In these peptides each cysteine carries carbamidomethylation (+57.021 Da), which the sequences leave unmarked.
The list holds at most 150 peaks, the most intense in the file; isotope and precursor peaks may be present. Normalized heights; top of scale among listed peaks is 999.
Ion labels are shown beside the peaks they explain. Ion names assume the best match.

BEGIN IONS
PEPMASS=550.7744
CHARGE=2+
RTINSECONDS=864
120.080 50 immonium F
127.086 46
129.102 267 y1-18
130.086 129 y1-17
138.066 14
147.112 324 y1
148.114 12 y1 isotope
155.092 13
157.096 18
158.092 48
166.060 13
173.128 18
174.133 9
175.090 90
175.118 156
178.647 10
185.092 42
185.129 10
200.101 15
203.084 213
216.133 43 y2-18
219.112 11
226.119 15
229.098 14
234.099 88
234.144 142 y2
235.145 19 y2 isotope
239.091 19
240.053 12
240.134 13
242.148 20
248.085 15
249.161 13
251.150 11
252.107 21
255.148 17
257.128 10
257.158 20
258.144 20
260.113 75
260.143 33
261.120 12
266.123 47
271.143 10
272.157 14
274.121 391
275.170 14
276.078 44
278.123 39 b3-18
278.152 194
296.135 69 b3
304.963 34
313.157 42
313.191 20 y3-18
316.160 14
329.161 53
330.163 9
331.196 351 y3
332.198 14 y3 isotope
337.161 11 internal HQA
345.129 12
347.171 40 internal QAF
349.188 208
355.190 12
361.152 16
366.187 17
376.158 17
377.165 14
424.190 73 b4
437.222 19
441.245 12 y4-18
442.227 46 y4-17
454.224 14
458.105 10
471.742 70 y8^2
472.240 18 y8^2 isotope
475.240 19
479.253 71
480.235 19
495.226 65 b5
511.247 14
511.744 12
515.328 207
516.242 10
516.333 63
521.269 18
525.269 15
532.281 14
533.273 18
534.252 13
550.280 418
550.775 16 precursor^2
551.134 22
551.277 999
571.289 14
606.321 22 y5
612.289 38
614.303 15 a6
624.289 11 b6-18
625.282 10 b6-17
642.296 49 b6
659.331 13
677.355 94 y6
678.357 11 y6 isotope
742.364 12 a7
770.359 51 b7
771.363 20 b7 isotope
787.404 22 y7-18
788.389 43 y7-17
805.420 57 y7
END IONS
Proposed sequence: GTHQAFQPSK
Conf.: 99%
Chemical formula: C48H73N15O15; Calculated mass: 1099.5411 Da; Matched intensity: 34%; Bond coverage: 8 of 9; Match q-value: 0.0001; Source protein: Ubiquitin carboxyl-terminal hydrolase 19 (Usp19, Q3UJD6); Protein's organism: Mus musculus

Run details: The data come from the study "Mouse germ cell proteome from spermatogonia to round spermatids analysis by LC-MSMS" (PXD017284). Source species: Mus musculus. The sample: material: male germ cells; fraction: fraction 2. Digestion was done with trypsin. The peptide ions were fragmented by HCD; the mass spectrometer was Q Exactive HF.